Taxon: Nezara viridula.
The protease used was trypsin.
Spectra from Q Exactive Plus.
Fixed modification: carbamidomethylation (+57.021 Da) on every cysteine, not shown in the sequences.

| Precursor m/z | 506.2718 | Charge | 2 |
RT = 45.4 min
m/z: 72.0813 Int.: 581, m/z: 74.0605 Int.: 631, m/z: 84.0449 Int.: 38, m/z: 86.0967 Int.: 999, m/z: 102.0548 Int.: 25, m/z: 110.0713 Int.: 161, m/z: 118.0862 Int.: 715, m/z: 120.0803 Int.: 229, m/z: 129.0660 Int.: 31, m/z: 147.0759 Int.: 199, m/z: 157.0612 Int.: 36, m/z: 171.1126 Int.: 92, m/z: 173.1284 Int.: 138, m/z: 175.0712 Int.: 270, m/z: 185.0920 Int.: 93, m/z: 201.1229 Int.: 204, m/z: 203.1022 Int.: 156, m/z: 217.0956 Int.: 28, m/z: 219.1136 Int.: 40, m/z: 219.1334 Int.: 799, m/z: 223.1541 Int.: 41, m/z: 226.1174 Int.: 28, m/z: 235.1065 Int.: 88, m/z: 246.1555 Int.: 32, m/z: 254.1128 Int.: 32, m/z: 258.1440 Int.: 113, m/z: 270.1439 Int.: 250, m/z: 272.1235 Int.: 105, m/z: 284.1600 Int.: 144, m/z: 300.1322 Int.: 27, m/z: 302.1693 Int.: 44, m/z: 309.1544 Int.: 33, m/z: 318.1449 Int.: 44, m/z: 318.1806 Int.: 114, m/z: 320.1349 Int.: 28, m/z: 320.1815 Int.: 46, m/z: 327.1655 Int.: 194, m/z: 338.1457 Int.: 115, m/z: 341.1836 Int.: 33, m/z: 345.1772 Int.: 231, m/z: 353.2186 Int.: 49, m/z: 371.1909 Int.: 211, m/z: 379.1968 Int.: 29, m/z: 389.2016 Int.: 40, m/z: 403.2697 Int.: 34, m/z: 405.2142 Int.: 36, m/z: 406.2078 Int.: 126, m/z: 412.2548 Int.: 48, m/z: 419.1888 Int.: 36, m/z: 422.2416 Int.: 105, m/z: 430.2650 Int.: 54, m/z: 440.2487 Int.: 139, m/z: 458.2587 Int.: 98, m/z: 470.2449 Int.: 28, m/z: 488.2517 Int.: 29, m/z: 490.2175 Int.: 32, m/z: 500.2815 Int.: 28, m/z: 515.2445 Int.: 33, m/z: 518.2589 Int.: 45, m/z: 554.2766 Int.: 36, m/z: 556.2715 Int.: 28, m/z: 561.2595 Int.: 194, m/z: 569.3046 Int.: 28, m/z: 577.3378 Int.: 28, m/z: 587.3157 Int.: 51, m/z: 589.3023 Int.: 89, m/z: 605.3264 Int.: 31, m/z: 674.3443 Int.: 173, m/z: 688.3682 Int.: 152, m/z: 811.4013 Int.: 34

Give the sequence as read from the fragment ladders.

The 2+ precursor ion, m/z 506.2718, has neutral mass 1010.529 Da.

y-ion ladder, read starting at the C-terminus, from H2O plus a proton (19.018):
y1 118.0862: +99.0684 = V
y2 219.1334: +101.0472 = T
y3 320.1815: +101.0481 = T
y5 554.2766: +234.0951 = tentatively A + Y, or F + S, or H + P, order unknown
Delta mass, final y ion to intact peptide (MH+): 457.26 = an unread stretch

b ions in order from the N-terminus, measured from a proton (1.007):
b2 175.0712: +174.0639 = a gap consistent with S + S
b4 345.1772: +170.1060 = tentatively A + V, or G + L/I, order unknown
b5 458.2587: +113.0815 = L/I
b6 605.3264: +147.0677 = F

The complement of y 320.1815 lies 87.04 from b 605.3264: S

Partial sequence: [174.0639][170.1060]LFSTTV. L is written for L/I.

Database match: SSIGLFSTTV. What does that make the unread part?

SS weighs 174.064, for the gap of 174.0639.
IG weighs 170.106, for the gap of 170.1060.
The whole peptide comes to 1010.528 Da, against 1010.529 measured.

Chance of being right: 0.99
Interpreted peaks:
m/z 118.0862: y1+
m/z 219.1334: y2+
m/z 320.1815: y3+
m/z 554.2766: y5+
m/z 175.0712: b2+
m/z 345.1772: b4+
m/z 458.2587: b5+
m/z 605.3264: b6+
m/z 201.1229: y2-H2O+
m/z 302.1693: y3-H2O+
m/z 389.2016: y4-H2O+
m/z 157.0612: b2-H2O+
m/z 270.1439: b3-H2O+
m/z 327.1655: b4-H2O+
m/z 440.2487: b5-H2O+
m/z 587.3157: b6-H2O+
m/z 674.3443: b7-H2O+
m/z 147.0759: a2+
m/z 430.2650: a5+
m/z 577.3378: a6+
m/z 171.1126: internal IG
m/z 185.0920: internal TT-H2O
m/z 203.1022: internal TT
m/z 217.0956: internal FS-H2O
m/z 235.1065: internal FS
m/z 258.1440: internal SIG
m/z 318.1806: internal GLF
m/z 405.2142: internal GLFS
m/z 72.0813: Imm-V
m/z 74.0605: Imm-T
m/z 86.0967: Imm-L/I
m/z 120.0803: Imm-F